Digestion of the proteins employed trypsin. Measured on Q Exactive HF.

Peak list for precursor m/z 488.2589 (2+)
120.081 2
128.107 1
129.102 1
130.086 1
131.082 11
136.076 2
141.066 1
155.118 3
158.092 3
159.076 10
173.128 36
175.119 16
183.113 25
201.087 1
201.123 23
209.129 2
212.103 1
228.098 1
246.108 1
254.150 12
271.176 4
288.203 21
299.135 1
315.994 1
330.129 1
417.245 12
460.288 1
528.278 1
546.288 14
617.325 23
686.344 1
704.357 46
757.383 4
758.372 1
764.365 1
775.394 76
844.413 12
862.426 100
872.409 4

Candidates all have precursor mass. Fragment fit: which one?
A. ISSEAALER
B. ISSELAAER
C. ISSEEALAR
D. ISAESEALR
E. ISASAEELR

ISASAEELR, labeled E. Ion types: b and y; matched: 5 for A, 4 for B, 4 for C, 6 for D and 9 for E.

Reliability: 99%
Marked peaks:
y8	862.426
y7	775.394
y6	704.357
a2	173.128
b2-H2O	183.113
b2	201.123
y5	617.325
y2	288.203
y1	175.119
y4	546.288
b3-H2O	254.150
y8-H2O	844.413
y3	417.245
int. SA-CO	131.082
int. SA	159.076
y7-H2O	757.383
y2-NH3	271.176
y1-NH3	158.092
int. SAS	246.108
int. SAS-H2O	228.098
y6-H2O	686.344
int. AEE	330.129
y7-NH3	758.372
int. SA-H2O	141.066
y4-H2O	528.278
int. AE	201.087